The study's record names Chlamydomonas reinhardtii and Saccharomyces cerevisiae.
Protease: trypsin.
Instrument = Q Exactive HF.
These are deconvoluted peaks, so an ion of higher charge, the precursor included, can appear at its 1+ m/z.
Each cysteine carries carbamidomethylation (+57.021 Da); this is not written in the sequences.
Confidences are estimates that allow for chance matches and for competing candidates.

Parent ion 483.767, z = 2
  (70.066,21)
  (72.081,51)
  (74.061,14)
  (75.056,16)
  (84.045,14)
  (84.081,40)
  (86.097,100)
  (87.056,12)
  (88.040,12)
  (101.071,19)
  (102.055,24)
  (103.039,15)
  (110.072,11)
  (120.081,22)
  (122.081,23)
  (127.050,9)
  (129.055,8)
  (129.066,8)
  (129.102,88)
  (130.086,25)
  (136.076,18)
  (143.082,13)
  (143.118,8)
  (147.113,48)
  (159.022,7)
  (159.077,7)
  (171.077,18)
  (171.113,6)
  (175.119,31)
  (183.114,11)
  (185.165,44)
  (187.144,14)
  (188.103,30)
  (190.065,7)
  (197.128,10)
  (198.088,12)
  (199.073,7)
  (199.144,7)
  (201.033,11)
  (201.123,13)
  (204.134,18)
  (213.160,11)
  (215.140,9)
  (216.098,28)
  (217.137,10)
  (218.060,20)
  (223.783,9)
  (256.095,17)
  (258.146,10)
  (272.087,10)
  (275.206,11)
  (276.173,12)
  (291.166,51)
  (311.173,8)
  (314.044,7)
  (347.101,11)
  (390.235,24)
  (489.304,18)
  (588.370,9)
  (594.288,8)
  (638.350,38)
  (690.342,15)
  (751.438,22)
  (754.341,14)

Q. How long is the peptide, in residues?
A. The peptide is 8 residues long.

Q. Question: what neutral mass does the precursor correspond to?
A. 965.519 Da, found by subtracting 1.00728 from the m/z and multiplying the difference by 2.

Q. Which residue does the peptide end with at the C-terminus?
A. Lysine (K)

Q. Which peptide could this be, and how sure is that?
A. NTISEFKK, high, 98%

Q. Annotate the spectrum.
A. y1 (147.113) | y2 (275.206) | y5 (638.350) | y6 (751.438) | b2 (216.098) | y1-H2O (129.102) | y1-NH3 (130.086) | b2-H2O (198.088) | b2-NH3 (199.073) | b3-H2O (311.173) | a1 (87.056) | a2 (188.103) | Imm-T (74.061) | Imm-E-H2O (84.045) | Imm-K-NH3 (84.081) | Imm-L/I (86.097) | Imm-E (102.055) | Imm-F (120.081)